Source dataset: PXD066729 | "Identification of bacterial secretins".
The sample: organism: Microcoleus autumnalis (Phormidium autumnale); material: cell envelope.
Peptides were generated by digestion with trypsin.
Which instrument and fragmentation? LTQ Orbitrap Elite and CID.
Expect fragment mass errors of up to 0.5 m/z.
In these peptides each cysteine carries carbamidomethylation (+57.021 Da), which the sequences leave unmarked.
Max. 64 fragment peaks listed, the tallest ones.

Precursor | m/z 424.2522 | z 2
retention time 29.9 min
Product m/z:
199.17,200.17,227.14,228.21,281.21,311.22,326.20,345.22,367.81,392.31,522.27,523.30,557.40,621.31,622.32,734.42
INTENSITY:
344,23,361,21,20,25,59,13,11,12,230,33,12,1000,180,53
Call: LLVLM[Oxidation]DK, probability 98%
Precursor error: +1.6 ppm
Matched intensity: 95%
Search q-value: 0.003
Marked peaks: a2 at 199.17 | b2 at 227.14 | y5^2 at 311.22 | b3 at 326.20 | y4 at 522.27 | y4+i at 523.30 | y5 at 621.31 | y5+i at 622.32 | y6 at 734.42